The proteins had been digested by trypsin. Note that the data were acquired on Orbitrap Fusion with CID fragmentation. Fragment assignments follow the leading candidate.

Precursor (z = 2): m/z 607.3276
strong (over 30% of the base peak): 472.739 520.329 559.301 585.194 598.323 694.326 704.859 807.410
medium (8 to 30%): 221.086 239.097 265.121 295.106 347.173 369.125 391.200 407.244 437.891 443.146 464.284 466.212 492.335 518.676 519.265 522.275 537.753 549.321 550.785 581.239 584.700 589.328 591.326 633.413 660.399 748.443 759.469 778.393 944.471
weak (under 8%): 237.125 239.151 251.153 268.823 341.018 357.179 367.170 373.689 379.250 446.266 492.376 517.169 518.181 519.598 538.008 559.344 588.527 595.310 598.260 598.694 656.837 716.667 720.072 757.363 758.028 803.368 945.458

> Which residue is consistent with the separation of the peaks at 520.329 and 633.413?
Observed 113.084, residue mass 113.084, matched to leucine or isoleucine (L/I).

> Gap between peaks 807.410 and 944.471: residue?
A gap of 137.061 fits histidine (H), residue mass 137.059.

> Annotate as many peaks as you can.
251.153: int. HI
379.250: a4
407.244: b4
466.212: y4
472.739: y8++
492.335: a5
520.329: b5
522.275: y9++
550.785: y10++
581.239: y5
598.323: prec-H2O++
633.413: b6
694.326: y6
748.443: b7
807.410: y7
944.471: y8

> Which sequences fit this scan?
- LGVHILDTCSR (confidence 99%)

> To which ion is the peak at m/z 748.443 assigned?
That's b7 at m/z 748.443, in other words the first 7 residues (LGVHILD), charge 1+.

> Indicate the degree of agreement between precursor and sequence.
Theoretical m/z 607.3215; mass error +10.0 ppm.